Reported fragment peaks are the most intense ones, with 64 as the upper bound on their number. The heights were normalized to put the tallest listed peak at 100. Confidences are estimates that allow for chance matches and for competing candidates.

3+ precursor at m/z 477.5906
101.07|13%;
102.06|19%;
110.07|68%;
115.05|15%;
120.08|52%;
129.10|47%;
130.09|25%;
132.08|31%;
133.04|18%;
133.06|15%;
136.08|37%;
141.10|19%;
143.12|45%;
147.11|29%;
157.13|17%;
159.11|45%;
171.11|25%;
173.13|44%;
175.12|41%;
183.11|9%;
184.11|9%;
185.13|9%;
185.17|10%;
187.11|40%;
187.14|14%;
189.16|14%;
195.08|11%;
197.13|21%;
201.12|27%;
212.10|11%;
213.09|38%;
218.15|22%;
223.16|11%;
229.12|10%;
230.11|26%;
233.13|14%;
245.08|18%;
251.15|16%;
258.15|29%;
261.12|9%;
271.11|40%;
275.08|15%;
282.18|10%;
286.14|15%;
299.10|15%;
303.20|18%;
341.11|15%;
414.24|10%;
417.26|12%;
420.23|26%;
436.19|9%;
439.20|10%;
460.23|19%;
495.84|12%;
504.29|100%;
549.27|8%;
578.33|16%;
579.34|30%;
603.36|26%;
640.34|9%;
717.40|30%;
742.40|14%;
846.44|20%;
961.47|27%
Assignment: VSLGLDENVSK[GG]R
Estimated confidence: secure, 99%
Elemental formula: C59H103N19O22; Calculated monoisotopic mass: 1429.7525 Da; Intensity explained: 28%; Cleavages seen: 8 of 11; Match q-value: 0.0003; From protein: 3-hydroxy-3-methylglutaryl-coenzyme A reductase (HMGCR, P04035); Position in protein: 289-300; Protein's organism: Homo sapiens
Identified fragments:
101.07|13% unassigned;
102.06|19% imm(E);
110.07|68% unassigned;
115.05|15% unassigned;
120.08|52% unassigned;
129.10|47% unassigned;
130.09|25% unassigned;
132.08|31% unassigned;
133.04|18% unassigned;
133.06|15% unassigned;
136.08|37% unassigned;
141.10|19% unassigned;
143.12|45% unassigned;
147.11|29% unassigned;
157.13|17% unassigned;
159.11|45% a2;
171.11|25% unassigned;
173.13|44% unassigned;
175.12|41% y1;
183.11|9% unassigned;
184.11|9% unassigned;
185.13|9% unassigned;
185.17|10% unassigned;
187.11|40% b2;
187.14|14% unassigned;
189.16|14% unassigned;
195.08|11% unassigned;
197.13|21% unassigned;
201.12|27% unassigned;
212.10|11% unassigned;
213.09|38% unassigned;
218.15|22% unassigned;
223.16|11% unassigned;
229.12|10% unassigned;
230.11|26% unassigned;
233.13|14% unassigned;
245.08|18% unassigned;
251.15|16% unassigned;
258.15|29% internal SLG;
261.12|9% unassigned;
271.11|40% unassigned;
275.08|15% unassigned;
282.18|10% b3-18;
286.14|15% internal GLD;
299.10|15% unassigned;
303.20|18% unassigned;
341.11|15% unassigned;
414.24|10% unassigned;
417.26|12% y2;
420.23|26% unassigned;
436.19|9% unassigned;
439.20|10% unassigned;
460.23|19% unassigned;
495.84|12% unassigned;
504.29|100% y3;
549.27|8% unassigned;
578.33|16% unassigned;
579.34|30% unassigned;
603.36|26% y4;
640.34|9% unassigned;
717.40|30% y5;
742.40|14% unassigned;
846.44|20% y6;
961.47|27% y7

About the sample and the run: The sample was obtained from Homo sapiens. Conditions of this sample: strain: U2OS; material: cells; treatment: MG132 (proteasome inhibitor); dose: 10 µM; time: 4 h; medium: DMEM with 10% fetal bovine serum; extract: diGly (K-ε-GG) antibody enrichment; fraction: pool P2. Protein cleavage by trypsin. Instrument used: Q Exactive. Fragmentation used: HCD.